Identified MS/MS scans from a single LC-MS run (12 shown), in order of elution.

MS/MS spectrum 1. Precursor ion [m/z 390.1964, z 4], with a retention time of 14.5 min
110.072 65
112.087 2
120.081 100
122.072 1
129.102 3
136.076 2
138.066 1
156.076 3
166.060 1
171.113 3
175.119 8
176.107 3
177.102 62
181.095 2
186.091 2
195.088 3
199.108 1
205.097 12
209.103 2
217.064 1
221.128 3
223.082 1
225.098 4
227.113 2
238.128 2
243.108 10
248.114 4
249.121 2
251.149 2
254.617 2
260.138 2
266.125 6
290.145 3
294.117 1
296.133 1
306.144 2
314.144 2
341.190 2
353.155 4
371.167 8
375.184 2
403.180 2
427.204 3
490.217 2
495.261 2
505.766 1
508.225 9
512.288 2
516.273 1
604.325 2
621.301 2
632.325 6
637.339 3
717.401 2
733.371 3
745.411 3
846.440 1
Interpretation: GFTPSRPGHLHGAHS
Certainty: 99%
Calculated mass: 1556.7597 Da
From protein: D-amino acid dehydrogenase (dadA, P0A6J7)
Location: 418-432
Organism: Escherichia coli
Stretches of unproven order: G1-F2, P4-L10, H14-S15
Peak identities:
110.072 65 imm(H)
112.087 2 imm(R-NH3)
120.081 100 imm(F)
122.072 1 ?
129.102 3 ?
136.076 2 ?
138.066 1 ?
156.076 3 ?
166.060 1 ?
171.113 3 internal TP-CO
175.119 8 ?
176.107 3 ?
177.102 62 a2
181.095 2 internal TP-H2O
186.091 2 ?
195.088 3 internal GH
199.108 1 internal TP
205.097 12 b2
209.103 2 internal AH
217.064 1 ?
221.128 3 internal FT-CO
223.082 1 ?
225.098 4 y2-H2O
227.113 2 ?
238.128 2 ?
243.108 10 y2
248.114 4 ?
249.121 2 internal FT
251.149 2 internal HL
254.617 2 y5²⁺
260.138 2 ?
266.125 6 internal HGA
290.145 3 ?
294.117 1 ?
296.133 1 y3-H2O
306.144 2 b3
314.144 2 y3
341.190 2 internal PSR
353.155 4 y4-H2O
371.167 8 y4
375.184 2 ?
403.180 2 ?
427.204 3 ?
490.217 2 y5-H2O
495.261 2 ?
505.766 1 ?
508.225 9 y5
512.288 2 ?
516.273 1 ?
604.325 2 ?
621.301 2 ?
632.325 6 internal PSRPGH
637.339 3 ?
717.401 2 ?
733.371 3 ?
745.411 3 ?
846.440 1 ?

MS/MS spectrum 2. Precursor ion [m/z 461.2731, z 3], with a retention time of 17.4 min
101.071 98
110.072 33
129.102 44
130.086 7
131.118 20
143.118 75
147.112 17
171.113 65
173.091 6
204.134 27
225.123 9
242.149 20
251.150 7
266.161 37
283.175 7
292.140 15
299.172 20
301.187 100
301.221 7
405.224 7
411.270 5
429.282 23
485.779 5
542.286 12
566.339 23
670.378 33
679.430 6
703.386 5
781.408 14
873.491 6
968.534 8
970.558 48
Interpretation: IGIQPGHIHKPGK
Certainty: 99%
Calculated mass: 1380.7990 Da
From protein: Succinate--CoA ligase [ADP-forming] subunit alpha (sucD, P0AGF1)
Location: 135-147
Organism: Escherichia coli
Stretches of unproven order: I1-G2, I3-Q4, I8-H9
Peak identities:
101.071 98 imm(Q)
110.072 33 imm(H)
129.102 44 y1-H2O
130.086 7 y1-NH3
131.118 20 ?
143.118 75 a2
147.112 17 y1
171.113 65 b2
173.091 6 ?
204.134 27 y2
225.123 9 ?
242.149 20 internal IQ
251.150 7 internal HI
266.161 37 internal HK
283.175 7 y3-H2O
292.140 15 internal PGH
299.172 20 internal GIQ
301.187 100 y3
301.221 7 ?
405.224 7 internal PGHI
411.270 5 y4-H2O
429.282 23 y4
485.779 5 y9²⁺
542.286 12 internal PGHIH
566.339 23 b6
670.378 33 internal PGHIHK
679.430 6 y6
703.386 5 b7
781.408 14 ?
873.491 6 y8
968.534 8 ?
970.558 48 y9

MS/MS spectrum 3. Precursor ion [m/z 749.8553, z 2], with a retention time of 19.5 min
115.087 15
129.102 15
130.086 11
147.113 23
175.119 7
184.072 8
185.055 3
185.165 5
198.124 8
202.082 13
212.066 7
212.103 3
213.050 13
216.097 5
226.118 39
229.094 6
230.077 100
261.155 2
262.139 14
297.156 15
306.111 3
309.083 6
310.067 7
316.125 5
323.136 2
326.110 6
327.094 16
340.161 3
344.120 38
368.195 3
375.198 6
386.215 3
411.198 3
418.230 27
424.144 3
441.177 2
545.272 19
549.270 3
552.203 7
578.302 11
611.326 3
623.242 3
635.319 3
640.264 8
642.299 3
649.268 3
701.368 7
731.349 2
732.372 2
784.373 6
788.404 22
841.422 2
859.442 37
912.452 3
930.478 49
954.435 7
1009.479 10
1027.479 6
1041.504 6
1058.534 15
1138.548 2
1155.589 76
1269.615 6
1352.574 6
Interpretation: NDNPQAASRPWDK
Certainty: 99%
Calculated mass: 1497.6961 Da
From protein: 3-oxoacyl-[acyl-carrier-protein] synthase 2 (fabF, P0AAI7)
Location: 213-225
Organism: Escherichia coli
Stretches of unproven order: N1-D2, P10-W11
Peak identities:
115.087 15 ?
129.102 15 y1-H2O
130.086 11 y1-NH3
147.113 23 y1
175.119 7 ?
184.072 8 ?
185.055 3 ?
185.165 5 ?
198.124 8 internal PQ-CO
202.082 13 a2
212.066 7 b2-H2O
212.103 3 internal NP
213.050 13 b2-NH3
216.097 5 ?
226.118 39 internal PQ
229.094 6 ?
230.077 100 b2
261.155 2 ?
262.139 14 y2
297.156 15 internal PQA
306.111 3 ?
309.083 6 ?
310.067 7 ?
316.125 5 a3
323.136 2 ?
326.110 6 b3-H2O
327.094 16 b3-NH3
340.161 3 internal NPQ
344.120 38 b3
368.195 3 internal PQAA
375.198 6 ?
386.215 3 internal AASR
411.198 3 internal NPQA
418.230 27 ?
424.144 3 b4-NH3
441.177 2 b4
545.272 19 y4
549.270 3 ?
552.203 7 b5-NH3
578.302 11 y10²⁺
611.326 3 internal PQAASR
623.242 3 b6-NH3
635.319 3 y11²⁺
640.264 8 b6
642.299 3 ?
649.268 3 ?
701.368 7 y5
731.349 2 ?
732.372 2 ?
784.373 6 ?
788.404 22 y6
841.422 2 y7-H2O
859.442 37 y7
912.452 3 ?
930.478 49 y8
954.435 7 b9
1009.479 10 ?
1027.479 6 ?
1041.504 6 y9-NH3
1058.534 15 y9
1138.548 2 ?
1155.589 76 y10
1269.615 6 ?
1352.574 6 ?

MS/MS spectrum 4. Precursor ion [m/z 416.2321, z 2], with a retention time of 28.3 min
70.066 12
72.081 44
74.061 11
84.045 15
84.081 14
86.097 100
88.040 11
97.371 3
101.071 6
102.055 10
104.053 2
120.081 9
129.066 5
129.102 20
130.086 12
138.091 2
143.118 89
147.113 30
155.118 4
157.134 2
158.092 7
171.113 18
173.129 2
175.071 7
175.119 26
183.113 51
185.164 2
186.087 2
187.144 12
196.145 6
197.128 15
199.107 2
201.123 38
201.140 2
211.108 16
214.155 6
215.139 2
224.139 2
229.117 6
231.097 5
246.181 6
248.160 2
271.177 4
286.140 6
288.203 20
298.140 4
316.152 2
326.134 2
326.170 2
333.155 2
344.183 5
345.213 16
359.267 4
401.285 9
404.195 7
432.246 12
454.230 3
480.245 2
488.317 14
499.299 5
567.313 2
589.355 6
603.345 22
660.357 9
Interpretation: EVDSIIR
Certainty: 99%
Calculated mass: 830.4498 Da
From protein: ATP-dependent protease ATPase subunit HslU (hslU, P0A6H6)
Location: 95-101
Organism: Escherichia coli
Stretches of unproven order: E1-V2
Peak identities:
70.066 12 ?
72.081 44 imm(V)
74.061 11 ?
84.045 15 imm(E-H2O)
84.081 14 ?
86.097 100 imm(L/I)
88.040 11 imm(D)
97.371 3 ?
101.071 6 ?
102.055 10 a1
104.053 2 ?
120.081 9 ?
129.066 5 ?
129.102 20 ?
130.086 12 ?
138.091 2 ?
143.118 89 ?
147.113 30 ?
155.118 4 ?
157.134 2 ?
158.092 7 y1-NH3
171.113 18 ?
173.129 2 ?
175.071 7 ?
175.119 26 y1
183.113 51 ?
185.164 2 ?
186.087 2 ?
187.144 12 ?
196.145 6 ?
197.128 15 ?
199.107 2 ?
201.123 38 a2
201.140 2 ?
211.108 16 b2-H2O
214.155 6 ?
215.139 2 ?
224.139 2 ?
229.117 6 b2
231.097 5 ?
246.181 6 ?
248.160 2 ?
271.177 4 y2-NH3
286.140 6 ?
288.203 20 y2
298.140 4 ?
316.152 2 a3
326.134 2 b3-H2O
326.170 2 ?
333.155 2 ?
344.183 5 ?
345.213 16 ?
359.267 4 ?
401.285 9 y3
404.195 7 ?
432.246 12 ?
454.230 3 ?
480.245 2 ?
488.317 14 y4
499.299 5 ?
567.313 2 ?
589.355 6 ?
603.345 22 y5
660.357 9 ?

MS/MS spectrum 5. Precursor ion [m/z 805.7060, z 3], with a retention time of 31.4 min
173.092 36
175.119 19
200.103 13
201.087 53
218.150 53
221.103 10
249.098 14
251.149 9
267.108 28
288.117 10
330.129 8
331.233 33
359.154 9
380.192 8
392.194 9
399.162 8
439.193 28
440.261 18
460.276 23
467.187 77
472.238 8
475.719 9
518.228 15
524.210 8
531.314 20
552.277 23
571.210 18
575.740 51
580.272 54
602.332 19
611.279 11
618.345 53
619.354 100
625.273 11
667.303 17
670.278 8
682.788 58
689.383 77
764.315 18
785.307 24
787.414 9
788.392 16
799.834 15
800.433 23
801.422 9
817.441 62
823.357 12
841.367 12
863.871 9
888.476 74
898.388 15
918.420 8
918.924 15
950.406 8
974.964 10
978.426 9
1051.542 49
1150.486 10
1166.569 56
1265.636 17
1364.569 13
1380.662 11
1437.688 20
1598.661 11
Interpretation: AEEHISSSHGDVDYAQASAELAK
Certainty: 99%
Calculated mass: 2414.0986 Da
From protein: ATP synthase epsilon chain (atpC, P58646)
Location: 102-124
Organism: Escherichia coli
Stretches of unproven order: A1-E2, A22-K23
Peak identities:
173.092 36 a2
175.119 19 ?
200.103 13 internal AQ
201.087 53 b2
218.150 53 y2
221.103 10 ?
249.098 14 internal EH-H2O
251.149 9 internal HI
267.108 28 internal EH
288.117 10 internal SAE
330.129 8 b3
331.233 33 y3
359.154 9 internal ASAE
380.192 8 internal EHI
392.194 9 ?
399.162 8 internal SSSH
439.193 28 a4
440.261 18 ?
460.276 23 y4
467.187 77 b4
472.238 8 ?
475.719 9 ?
518.228 15 b10²⁺
524.210 8 ?
531.314 20 y5
552.277 23 a5
571.210 18 ?
575.740 51 b11²⁺
580.272 54 b5
602.332 19 ?
611.279 11 ?
618.345 53 y6
619.354 100 ?
625.273 11 b12²⁺
667.303 17 b6
670.278 8 ?
682.788 58 b13²⁺
689.383 77 y7
764.315 18 b14²⁺
785.307 24 ?
787.414 9 ?
788.392 16 ?
799.834 15 b15²⁺
800.433 23 ?
801.422 9 ?
817.441 62 y8
823.357 12 b8-H2O
841.367 12 b8
863.871 9 b16²⁺
888.476 74 y9
898.388 15 ?
918.420 8 y18²⁺
918.924 15 y18²⁺ isotope
950.406 8 ?
974.964 10 y19²⁺
978.426 9 b9
1051.542 49 y10
1150.486 10 ?
1166.569 56 y11
1265.636 17 y12
1364.569 13 b13
1380.662 11 y13
1437.688 20 y14
1598.661 11 b15

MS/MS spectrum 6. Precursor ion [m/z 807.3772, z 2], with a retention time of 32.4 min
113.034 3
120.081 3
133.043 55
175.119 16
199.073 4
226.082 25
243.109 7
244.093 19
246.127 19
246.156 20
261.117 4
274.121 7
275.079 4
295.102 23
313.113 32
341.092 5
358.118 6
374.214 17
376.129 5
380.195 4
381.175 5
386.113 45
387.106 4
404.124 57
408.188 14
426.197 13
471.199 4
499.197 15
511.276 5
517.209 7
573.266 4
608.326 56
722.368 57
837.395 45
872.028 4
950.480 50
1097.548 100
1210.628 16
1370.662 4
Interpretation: ENC(+57.02)IFLDNPHQAR
Certainty: 99%
Calculated mass: 1612.7416 Da
From protein: Type II NADH:quinone oxidoreductase (ndh, P00393)
Location: 136-148
Organism: Escherichia coli
Stretches of unproven order: E1-N2
Peak identities:
113.034 3 ?
120.081 3 imm(F)
133.043 55 imm(C(cam))
175.119 16 y1
199.073 4 ?
226.082 25 b2-H2O
243.109 7 ?
244.093 19 b2
246.127 19 internal C(+57.02)I-CO
246.156 20 y2
261.117 4 ?
274.121 7 internal C(+57.02)I
275.079 4 internal NC(+57.02)
295.102 23 ?
313.113 32 ?
341.092 5 ?
358.118 6 ?
374.214 17 y3
376.129 5 a3
380.195 4 ?
381.175 5 ?
386.113 45 b3-H2O
387.106 4 ?
404.124 57 b3
408.188 14 ?
426.197 13 ?
471.199 4 ?
499.197 15 b4-H2O
511.276 5 y4
517.209 7 b4
573.266 4 ?
608.326 56 y5
722.368 57 y6
837.395 45 y7
872.028 4 ?
950.480 50 y8
1097.548 100 y9
1210.628 16 y10
1370.662 4 y11

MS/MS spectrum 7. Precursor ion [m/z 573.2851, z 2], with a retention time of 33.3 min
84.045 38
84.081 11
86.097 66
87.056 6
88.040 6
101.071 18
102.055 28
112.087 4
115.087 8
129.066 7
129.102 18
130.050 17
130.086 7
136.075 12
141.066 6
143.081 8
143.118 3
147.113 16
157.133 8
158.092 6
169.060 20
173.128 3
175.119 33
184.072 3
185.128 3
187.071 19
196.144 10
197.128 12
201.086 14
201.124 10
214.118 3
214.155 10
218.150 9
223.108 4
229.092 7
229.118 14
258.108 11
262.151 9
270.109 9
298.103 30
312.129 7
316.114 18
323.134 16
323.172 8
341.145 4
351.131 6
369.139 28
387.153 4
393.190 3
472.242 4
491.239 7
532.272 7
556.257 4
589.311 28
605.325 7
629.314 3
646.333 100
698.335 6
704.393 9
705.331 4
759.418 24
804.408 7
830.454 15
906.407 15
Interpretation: EGEALGPVMSR
Certainty: 99%
Calculated mass: 1144.5547 Da
From protein: Inosine/xanthosine triphosphatase (yjjX, Q8XB14)
Location: 116-126
Organism: Escherichia coli
Stretches of unproven order: E1-G2, P7-V8
Peak identities:
84.045 38 imm(E-H2O)
84.081 11 ?
86.097 66 imm(L/I)
87.056 6 ?
88.040 6 ?
101.071 18 ?
102.055 28 a1
112.087 4 imm(R-NH3)
115.087 8 ?
129.066 7 ?
129.102 18 ?
130.050 17 ?
130.086 7 ?
136.075 12 ?
141.066 6 ?
143.081 8 ?
143.118 3 ?
147.113 16 ?
157.133 8 internal AL-CO
158.092 6 y1-NH3
169.060 20 b2-H2O
173.128 3 ?
175.119 33 y1
184.072 3 ?
185.128 3 internal AL
187.071 19 b2
196.144 10 ?
197.128 12 internal PV
201.086 14 internal EA
201.124 10 ?
214.118 3 ?
214.155 10 ?
218.150 9 ?
223.108 4 ?
229.092 7 ?
229.118 14 ?
258.108 11 internal GEA
262.151 9 y2
270.109 9 ?
298.103 30 b3-H2O
312.129 7 ?
316.114 18 b3
323.134 16 ?
323.172 8 ?
341.145 4 ?
351.131 6 ?
369.139 28 b4-H2O
387.153 4 b4
393.190 3 y3
472.242 4 ?
491.239 7 ?
532.272 7 ?
556.257 4 ?
589.311 28 y5
605.325 7 ?
629.314 3 ?
646.333 100 y6
698.335 6 ?
704.393 9 ?
705.331 4 ?
759.418 24 y7
804.408 7 ?
830.454 15 y8
906.407 15 ?

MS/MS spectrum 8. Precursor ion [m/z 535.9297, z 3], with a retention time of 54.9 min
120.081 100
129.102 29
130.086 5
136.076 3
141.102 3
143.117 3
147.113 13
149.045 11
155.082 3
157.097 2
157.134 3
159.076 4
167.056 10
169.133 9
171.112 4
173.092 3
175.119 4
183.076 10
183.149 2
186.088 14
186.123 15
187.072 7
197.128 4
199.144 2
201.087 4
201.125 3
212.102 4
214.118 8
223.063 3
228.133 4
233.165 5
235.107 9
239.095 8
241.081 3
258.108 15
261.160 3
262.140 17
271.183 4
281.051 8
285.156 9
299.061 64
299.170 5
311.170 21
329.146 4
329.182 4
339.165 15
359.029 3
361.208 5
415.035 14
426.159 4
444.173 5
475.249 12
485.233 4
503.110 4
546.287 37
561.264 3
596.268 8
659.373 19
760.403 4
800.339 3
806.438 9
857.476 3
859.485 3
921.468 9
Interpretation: EAGVQEADFLANVDK
Certainty: 99%
Calculated mass: 1604.7682 Da
From protein: Bifunctional aldehyde-alcohol dehydrogenase AdhE (adhE, P0A9Q8)
Location: 817-831
Organism: Escherichia coli
Stretches of unproven order: E1-A2, V4-Q5, E6-A7
Peak identities:
120.081 100 imm(F)
129.102 29 y1-H2O
130.086 5 y1-NH3
136.076 3 ?
141.102 3 ?
143.117 3 ?
147.113 13 y1
149.045 11 ?
155.082 3 ?
157.097 2 internal GV
157.134 3 ?
159.076 4 internal AD-CO
167.056 10 ?
169.133 9 ?
171.112 4 ?
173.092 3 a2
175.119 4 ?
183.076 10 b2-H2O
183.149 2 ?
186.088 14 internal AN
186.123 15 internal NV-CO
187.072 7 internal AD
197.128 4 ?
199.144 2 ?
201.087 4 b2
201.125 3 ?
212.102 4 ?
214.118 8 internal NV
223.063 3 ?
228.133 4 internal VQ
233.165 5 internal FL-CO
235.107 9 ?
239.095 8 ?
241.081 3 ?
258.108 15 b3
261.160 3 internal FL
262.140 17 y2
271.183 4 ?
281.051 8 ?
285.156 9 internal GVQ
299.061 64 ?
299.170 5 internal LAN
311.170 21 ?
329.146 4 internal QEA
329.182 4 ?
339.165 15 b4-H2O
359.029 3 ?
361.208 5 y3
415.035 14 ?
426.159 4 ?
444.173 5 internal QEAD
475.249 12 y4
485.233 4 b5
503.110 4 ?
546.287 37 y5
561.264 3 ?
596.268 8 b6-H2O
659.373 19 y6
760.403 4 ?
800.339 3 b8
806.438 9 y7
857.476 3 ?
859.485 3 ?
921.468 9 y8

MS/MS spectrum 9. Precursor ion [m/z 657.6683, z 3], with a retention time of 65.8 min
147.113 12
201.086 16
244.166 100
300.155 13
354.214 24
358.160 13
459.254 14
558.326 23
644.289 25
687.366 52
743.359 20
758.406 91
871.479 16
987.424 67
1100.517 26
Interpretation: KEEDAAVEDLLAEVSQPK
Certainty: 99%
Calculated mass: 1969.9844 Da
From protein: Fatty acid oxidation complex subunit alpha (fadB, P21177)
Location: 602-619
Organism: Escherichia coli
Stretches of unproven order: K1-A6, E8-D9, S15-Q16
Peak identities:
147.113 12 y1
201.086 16 internal AE
244.166 100 y2
300.155 13 internal AVE
354.214 24 y3-H2O
358.160 13 internal EDL
459.254 14 y4
558.326 23 y5
644.289 25 b6
687.366 52 y6
743.359 20 b7
758.406 91 y7
871.479 16 ?
987.424 67 b9
1100.517 26 b10

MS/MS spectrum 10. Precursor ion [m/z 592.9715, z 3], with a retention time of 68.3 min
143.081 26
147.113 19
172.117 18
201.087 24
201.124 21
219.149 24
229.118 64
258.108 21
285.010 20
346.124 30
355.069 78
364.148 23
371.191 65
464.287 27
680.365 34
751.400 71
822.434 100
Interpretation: LDAALQDEVAASEGFLK
Certainty: 90%
Calculated mass: 1775.8941 Da
From protein: Lysine/arginine/ornithine-binding periplasmic protein (argT, P09551)
Location: 177-193
Organism: Escherichia coli
Stretches of unproven order: L1-D2, L5-V9, S12-E13, G14-L16
Peak identities:
143.081 26 internal AA
147.113 19 y1
172.117 18 ?
201.087 24 ?
201.124 21 a2
219.149 24 ?
229.118 64 b2
258.108 21 internal DAA
285.010 20 ?
346.124 30 ?
355.069 78 ?
364.148 23 ?
371.191 65 b4
464.287 27 y4
680.365 34 y6
751.400 71 y7
822.434 100 y8

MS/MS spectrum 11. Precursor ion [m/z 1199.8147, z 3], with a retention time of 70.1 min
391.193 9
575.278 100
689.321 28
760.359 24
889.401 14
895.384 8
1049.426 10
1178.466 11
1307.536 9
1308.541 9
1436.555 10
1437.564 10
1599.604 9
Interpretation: VDTC(+57.02)AAEFATDTAYMYSTYEEEC(+57.02)EANPSTDR
Certainty: 90%
Calculated mass: 3596.4178 Da
From protein: Carbamoyl phosphate synthase large chain (carB, P63737)
Location: 529-559
Organism: Escherichia coli
Stretches of unproven order: V1-T18, P27-S28, T29-R31
Peak identities:
391.193 9 y3
575.278 100 y5
689.321 28 y6
760.359 24 y7
889.401 14 y8
895.384 8 ?
1049.426 10 y9
1178.466 11 y10
1307.536 9 ?
1308.541 9 ?
1436.555 10 y12
1437.564 10 y12 isotope
1599.604 9 y13

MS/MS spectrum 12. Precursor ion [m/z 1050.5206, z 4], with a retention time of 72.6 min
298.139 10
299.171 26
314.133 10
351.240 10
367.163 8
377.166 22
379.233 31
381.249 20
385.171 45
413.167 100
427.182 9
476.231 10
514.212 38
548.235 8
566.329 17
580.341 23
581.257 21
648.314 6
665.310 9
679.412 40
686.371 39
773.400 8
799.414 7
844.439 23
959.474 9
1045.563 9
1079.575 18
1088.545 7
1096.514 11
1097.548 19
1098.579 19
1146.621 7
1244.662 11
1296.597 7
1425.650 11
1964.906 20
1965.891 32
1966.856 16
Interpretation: IGQPLAVSTETFVTPDAEPAPLPAEEIEAEHDASPLVDDK
Certainty: 90%
Calculated mass: 4198.0481 Da
From protein: Phosphatidylserine decarboxylase proenzyme (psd, P0A8K3)
Location: 279-318
Organism: Escherichia coli
Stretches of unproven order: I1-Q3, P4-A6, S8-F12, V13-L22, P23-I27, A29-E30, P35-L36, D38-K40
Peak identities:
298.139 10 internal AEP
299.171 26 b3
314.133 10 internal TPD
351.240 10 ?
367.163 8 ?
377.166 22 y3
379.233 31 internal PAPL
381.249 20 internal PLAV
385.171 45 internal TPDA
413.167 100 internal PDAE
427.182 9 internal PAEE
476.231 10 y4
514.212 38 ?
548.235 8 ?
566.329 17 ?
580.341 23 b6
581.257 21 internal PDAEPA
648.314 6 ?
665.310 9 ?
679.412 40 b7
686.371 39 y6
773.400 8 y7
799.414 7 ?
844.439 23 y8
959.474 9 y9
1045.563 9 ?
1079.575 18 b11-H2O
1088.545 7 ?
1096.514 11 y10
1097.548 19 ?
1098.579 19 ?
1146.621 7 ?
1244.662 11 b12
1296.597 7 y12
1425.650 11 y13
1964.906 20 y18
1965.891 32 ?
1966.856 16 ?

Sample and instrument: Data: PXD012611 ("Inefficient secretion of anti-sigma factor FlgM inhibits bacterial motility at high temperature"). Sample organism: Escherichia coli. enzyme=trypsin. Source instrument: Q Exactive.